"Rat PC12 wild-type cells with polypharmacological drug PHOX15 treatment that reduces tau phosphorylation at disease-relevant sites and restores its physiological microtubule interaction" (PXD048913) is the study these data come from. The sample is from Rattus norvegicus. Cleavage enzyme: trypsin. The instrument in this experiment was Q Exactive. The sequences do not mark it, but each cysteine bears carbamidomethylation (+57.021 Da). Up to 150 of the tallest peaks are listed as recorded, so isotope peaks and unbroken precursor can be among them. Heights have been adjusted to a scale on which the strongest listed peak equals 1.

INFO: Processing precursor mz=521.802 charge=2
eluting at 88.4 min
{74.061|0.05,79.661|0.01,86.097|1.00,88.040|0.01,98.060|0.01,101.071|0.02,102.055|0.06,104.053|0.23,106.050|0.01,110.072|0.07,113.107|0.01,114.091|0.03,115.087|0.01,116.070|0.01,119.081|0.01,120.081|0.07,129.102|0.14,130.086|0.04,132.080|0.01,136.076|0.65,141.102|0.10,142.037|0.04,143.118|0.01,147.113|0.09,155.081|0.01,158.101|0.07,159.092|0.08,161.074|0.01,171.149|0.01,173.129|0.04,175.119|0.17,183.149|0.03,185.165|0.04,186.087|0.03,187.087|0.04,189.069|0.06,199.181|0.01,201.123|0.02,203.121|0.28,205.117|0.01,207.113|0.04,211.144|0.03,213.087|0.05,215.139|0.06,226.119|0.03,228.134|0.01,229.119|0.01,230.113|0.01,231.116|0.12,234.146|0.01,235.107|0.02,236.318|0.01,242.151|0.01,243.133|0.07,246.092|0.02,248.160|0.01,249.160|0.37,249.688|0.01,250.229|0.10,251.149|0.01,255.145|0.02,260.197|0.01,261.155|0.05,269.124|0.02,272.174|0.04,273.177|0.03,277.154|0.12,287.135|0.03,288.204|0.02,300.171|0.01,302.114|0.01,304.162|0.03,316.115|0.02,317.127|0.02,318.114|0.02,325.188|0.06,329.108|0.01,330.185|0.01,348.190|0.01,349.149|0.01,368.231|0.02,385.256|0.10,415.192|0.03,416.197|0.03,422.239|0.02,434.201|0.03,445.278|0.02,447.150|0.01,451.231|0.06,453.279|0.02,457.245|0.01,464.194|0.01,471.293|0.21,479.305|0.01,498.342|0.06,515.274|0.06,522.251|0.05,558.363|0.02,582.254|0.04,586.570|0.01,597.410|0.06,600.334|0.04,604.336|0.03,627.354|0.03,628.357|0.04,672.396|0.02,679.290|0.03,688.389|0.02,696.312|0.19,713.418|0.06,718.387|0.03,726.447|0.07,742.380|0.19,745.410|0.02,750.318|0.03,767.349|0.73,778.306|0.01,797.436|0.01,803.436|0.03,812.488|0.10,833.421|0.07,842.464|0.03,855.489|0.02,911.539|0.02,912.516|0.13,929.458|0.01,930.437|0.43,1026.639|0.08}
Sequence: MVVLEPLNK
Match confidence: 0.99
Competing matches: nothing close
Modifications: none
Molecular formula: C47H83N11O13S
Monoisotopic mass: 1041.5893 Da
Share of listed intensity explained: 29%
Backbone bonds with an ion: 6 of 8
Protein: Transient receptor potential cation channel subfamily V member 2 (Trpv2, Q9WUD2)
Species: Rattus norvegicus
Stretches of unproven order: M1-V2, P6-L7
Assigned peaks: immonium L/I at 86.10 | a2+ at 203.12 | immonium M at 104.05 | y4+ at 471.29 | y1-H2O+ at 129.10 | b2+ at 231.12 | y7+ at 812.49 | y1+ at 147.11 | y6+ at 713.42 | immonium E at 102.06 | internal PLN at 325.19 | y2+ at 261.16 | y1-NH3+ at 130.09 | y5+ at 600.33 | y4-H2O+ at 453.28 | b3+ at 330.19
Probable second peptide in the scan: LYANMFER, charge 2, m/z 522.25; its peaks: y1+ at 175.12 | b2+ at 277.15 | y2+ at 304.16 | b3+ at 348.19 | y3+ at 451.23 | y5+ at 696.31 | y6+ at 767.35